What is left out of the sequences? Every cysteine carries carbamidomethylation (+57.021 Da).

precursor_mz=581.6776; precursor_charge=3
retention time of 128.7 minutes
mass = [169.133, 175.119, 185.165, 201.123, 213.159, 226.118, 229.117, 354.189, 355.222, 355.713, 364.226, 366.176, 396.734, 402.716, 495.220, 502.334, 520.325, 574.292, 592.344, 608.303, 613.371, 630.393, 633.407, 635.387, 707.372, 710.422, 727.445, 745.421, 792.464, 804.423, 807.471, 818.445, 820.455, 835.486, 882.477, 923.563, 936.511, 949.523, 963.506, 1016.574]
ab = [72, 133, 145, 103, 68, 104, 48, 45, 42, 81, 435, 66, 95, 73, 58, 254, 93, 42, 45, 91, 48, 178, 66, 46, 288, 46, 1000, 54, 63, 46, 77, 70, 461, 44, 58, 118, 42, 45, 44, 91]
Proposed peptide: LVEIHDIPVPQTLLR
Posterior probability: 99%
Competing matches: none
Elemental formula: C80H135N21O22
Mass error: +1.1 ppm
Matched intensity: 79%
Backbone bonds with an ion: 8 of 14
Measured neutral mass: 1742.011 Da
Identified fragments: 175.119 y1; 185.165 a2; 201.123 internal-VE-CO; 213.159 b2; 226.118 internal-PQ; 229.117 internal-VE; 354.189 b6++; 355.222 y6-H2O++; 355.713 y6-NH3++; 364.226 y6++; 366.176 internal-IHD; 495.220 internal-EIHD; 502.334 y4; 592.344 b5; 613.371 y5-NH3; 630.393 y5; 707.372 b6; 710.422 y6-NH3; 727.445 y6; 792.464 a7; 820.455 b7; 923.563 y8; 1016.574 b9

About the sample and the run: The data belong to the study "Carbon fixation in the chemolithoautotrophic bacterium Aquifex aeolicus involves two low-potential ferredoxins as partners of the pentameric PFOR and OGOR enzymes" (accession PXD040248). Sample from Aquifex aeolicus. Experimental condition: strain: VF5; material: cells; medium: SME mineral medium with thiosulfate under H2/CO2; time: late exponential phase; extract: total protein extract (5% SDS), S-Trap digestion. Cleaved with trypsin. The fragmentation method was HCD, and the measurements were made on Q Exactive.